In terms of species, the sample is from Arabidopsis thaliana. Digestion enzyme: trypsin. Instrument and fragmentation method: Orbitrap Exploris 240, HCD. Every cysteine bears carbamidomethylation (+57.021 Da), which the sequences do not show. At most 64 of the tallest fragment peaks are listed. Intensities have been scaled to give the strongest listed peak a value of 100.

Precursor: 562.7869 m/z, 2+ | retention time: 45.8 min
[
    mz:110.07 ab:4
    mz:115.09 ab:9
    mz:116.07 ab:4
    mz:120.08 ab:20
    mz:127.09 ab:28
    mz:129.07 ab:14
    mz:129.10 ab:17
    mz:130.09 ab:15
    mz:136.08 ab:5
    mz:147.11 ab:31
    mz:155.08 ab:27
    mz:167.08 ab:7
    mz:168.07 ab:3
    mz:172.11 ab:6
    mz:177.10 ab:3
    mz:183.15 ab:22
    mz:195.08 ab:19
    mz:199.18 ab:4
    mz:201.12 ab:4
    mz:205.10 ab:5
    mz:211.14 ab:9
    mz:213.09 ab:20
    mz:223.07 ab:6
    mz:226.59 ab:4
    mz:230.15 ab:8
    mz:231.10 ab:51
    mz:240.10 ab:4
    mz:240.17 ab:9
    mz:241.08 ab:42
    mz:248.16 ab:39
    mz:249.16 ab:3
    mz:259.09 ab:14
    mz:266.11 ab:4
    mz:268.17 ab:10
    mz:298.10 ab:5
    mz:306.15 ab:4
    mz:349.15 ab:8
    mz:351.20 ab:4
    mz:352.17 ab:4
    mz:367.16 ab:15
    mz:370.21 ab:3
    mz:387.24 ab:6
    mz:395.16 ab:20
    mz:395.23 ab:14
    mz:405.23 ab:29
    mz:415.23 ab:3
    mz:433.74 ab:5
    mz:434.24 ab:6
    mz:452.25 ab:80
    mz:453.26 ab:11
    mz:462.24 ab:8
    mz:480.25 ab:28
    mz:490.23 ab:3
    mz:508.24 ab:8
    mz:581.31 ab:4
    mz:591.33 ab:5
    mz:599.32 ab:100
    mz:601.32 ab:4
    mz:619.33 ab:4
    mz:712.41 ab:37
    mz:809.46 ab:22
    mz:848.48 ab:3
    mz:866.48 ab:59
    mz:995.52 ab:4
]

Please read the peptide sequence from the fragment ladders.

The precursor, m/z 562.7869 with charge state 2+, has neutral mass 1123.559 Da.

y series, reading in from the C-terminus, initial value water plus a proton (19.018):
y1 147.11: +128.09 = K
y2 248.16: +101.05 = T
y3 395.23: +147.07 = F
y4 452.25: +57.02 = G
y5 599.32: +147.07 = F
y6 712.41: +113.09 = L/I
y7 809.46: +97.05 = P
y8 866.48: +57.02 = G
y9 995.52: +129.04 = perhaps E
The whole peptide (MH+) lies 129.05 above the last y ion, matching E

These singly charged ions give only part of the sequence: E[129.04]GPLFGFTK. Any L could be I.

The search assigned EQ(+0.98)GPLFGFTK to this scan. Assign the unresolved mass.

- Q(+0.98): calculated 129.043, observed 129.04
Calculated mass 1123.555 Da; observed 1123.559 Da.

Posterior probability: 99%
Peak labels: 120.08 -> immonium F; 127.09 -> internal GP-CO; 129.10 -> y1-H2O; 130.09 -> y1-NH3; 147.11 -> y1; 155.08 -> internal GP; 177.10 -> internal FG-CO; 183.15 -> internal PL-CO; 205.10 -> internal FG; 211.14 -> internal PL; 230.15 -> y2-H2O; 231.10 -> a2; 241.08 -> b2-H2O; 248.16 -> y2; 259.09 -> b2; 268.17 -> internal GPL; 298.10 -> b3-H2O; 306.15 -> internal GFT; 352.17 -> internal FGF; 395.16 -> b4-H2O; 395.23 -> y3; 405.23 -> y7^2+; 415.23 -> internal GPLF; 433.74 -> y8^2+; 434.24 -> y4-H2O; 452.25 -> y4; 508.24 -> b5-H2O; 581.31 -> y5-H2O; 599.32 -> y5; 712.41 -> y6; 809.46 -> y7; 848.48 -> y8-H2O; 866.48 -> y8; 995.52 -> y9